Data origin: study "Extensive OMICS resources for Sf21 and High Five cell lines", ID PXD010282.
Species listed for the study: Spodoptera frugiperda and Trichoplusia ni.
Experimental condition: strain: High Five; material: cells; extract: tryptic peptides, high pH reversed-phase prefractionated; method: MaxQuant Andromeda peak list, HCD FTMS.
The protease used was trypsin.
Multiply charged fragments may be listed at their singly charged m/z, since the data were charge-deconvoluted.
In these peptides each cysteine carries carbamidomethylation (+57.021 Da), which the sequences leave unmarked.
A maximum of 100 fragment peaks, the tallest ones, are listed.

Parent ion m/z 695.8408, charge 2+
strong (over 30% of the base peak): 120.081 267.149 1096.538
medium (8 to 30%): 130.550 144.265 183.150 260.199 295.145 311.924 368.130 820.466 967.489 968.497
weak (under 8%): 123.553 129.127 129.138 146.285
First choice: FFEGDCYIVLK
Confidence: strong, 90%
Modifications: only the fixed ones
Theoretical neutral mass: 1389.6639 Da
Mass error: +2.3 ppm
Intensity explained: 76%
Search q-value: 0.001
Order not shown by the fragments: G4-V9, L10-K11
Peak labels:
- y(2), 260.199
- y(8), 967.489
- y(9), 1096.538
- b(2), 295.145
- a(2), 267.149
- imm. F, 120.081
- y(8) 13C, 968.497